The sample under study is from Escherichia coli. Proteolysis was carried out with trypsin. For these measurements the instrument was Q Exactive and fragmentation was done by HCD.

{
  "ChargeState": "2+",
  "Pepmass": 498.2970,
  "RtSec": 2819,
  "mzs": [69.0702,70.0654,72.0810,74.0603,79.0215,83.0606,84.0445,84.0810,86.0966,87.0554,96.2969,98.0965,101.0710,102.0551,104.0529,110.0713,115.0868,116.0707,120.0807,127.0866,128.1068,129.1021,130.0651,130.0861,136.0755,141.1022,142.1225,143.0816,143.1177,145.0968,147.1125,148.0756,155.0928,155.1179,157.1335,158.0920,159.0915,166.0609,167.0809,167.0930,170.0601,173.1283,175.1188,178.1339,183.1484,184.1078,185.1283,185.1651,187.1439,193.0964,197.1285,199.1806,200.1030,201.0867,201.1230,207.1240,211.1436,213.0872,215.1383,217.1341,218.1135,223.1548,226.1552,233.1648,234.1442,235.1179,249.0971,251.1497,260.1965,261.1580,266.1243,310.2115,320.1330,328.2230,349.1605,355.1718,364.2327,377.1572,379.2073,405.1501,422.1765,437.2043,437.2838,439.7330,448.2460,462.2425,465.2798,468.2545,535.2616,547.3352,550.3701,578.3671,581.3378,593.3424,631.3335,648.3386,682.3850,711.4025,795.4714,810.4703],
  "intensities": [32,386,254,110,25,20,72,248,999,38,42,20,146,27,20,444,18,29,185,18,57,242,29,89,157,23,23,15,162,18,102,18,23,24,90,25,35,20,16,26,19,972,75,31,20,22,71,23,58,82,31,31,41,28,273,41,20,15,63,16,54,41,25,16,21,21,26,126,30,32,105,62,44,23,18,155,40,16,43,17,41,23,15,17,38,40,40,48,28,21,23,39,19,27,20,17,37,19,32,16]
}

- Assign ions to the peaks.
  72.0810 (immonium V), 74.0603 (a1), 84.0445 (immonium Q-NH3), 86.0966 (immonium L/I), 101.0710 (immonium Q), 110.0713 (immonium H), 173.1283 (a2), 187.1439 (internal LT-CO), 197.1285 (internal LT-H2O), 200.1030 (y2-H2O), 201.0867 (y2-NH3), 201.1230 (b2), 215.1383 (internal LT), 218.1135 (y2), 223.1548 (internal LH-CO), 251.1497 (internal LH), 266.1243 (internal HQ), 310.2115 (internal LTI-H2O), 328.2230 (internal LTI), 355.1718 (y3), 364.2327 (internal ILH), 379.2073 (internal LHQ), 465.2798 (internal TILH), 468.2545 (y4), 581.3378 (y5), 682.3850 (y6), 795.4714 (y7)

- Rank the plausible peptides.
  TVLTILHQA (prob. 99%)